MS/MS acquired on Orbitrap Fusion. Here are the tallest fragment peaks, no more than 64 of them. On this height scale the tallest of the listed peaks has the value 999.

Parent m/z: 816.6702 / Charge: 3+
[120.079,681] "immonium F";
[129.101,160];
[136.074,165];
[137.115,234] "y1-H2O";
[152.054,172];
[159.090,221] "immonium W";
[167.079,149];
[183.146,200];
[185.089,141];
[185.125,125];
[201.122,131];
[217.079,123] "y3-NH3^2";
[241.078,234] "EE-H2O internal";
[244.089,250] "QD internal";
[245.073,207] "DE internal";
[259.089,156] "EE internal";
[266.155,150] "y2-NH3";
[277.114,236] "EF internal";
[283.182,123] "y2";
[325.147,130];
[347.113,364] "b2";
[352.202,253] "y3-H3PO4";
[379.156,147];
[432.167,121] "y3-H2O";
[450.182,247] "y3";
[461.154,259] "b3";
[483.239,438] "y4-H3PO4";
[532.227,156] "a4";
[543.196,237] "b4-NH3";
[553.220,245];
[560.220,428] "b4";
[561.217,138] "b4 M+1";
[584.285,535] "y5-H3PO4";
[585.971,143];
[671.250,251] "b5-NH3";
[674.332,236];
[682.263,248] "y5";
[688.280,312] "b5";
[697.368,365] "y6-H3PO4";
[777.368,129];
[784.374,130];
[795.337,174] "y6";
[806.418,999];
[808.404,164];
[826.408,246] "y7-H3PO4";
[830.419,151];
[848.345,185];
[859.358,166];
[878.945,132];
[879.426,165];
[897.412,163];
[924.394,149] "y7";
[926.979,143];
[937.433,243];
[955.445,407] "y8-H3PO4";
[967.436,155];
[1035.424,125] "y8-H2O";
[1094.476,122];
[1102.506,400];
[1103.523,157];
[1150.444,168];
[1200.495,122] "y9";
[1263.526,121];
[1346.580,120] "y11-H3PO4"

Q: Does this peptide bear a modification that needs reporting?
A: Yes, it bears carbamidomethylation on C2, phosphorylation on S17 and a heavy SILAC label on K19.

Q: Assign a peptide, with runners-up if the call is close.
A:
* WC(+57.02)NVQSTQDEFEELTMS(+79.97)QK(+8.01) | 99%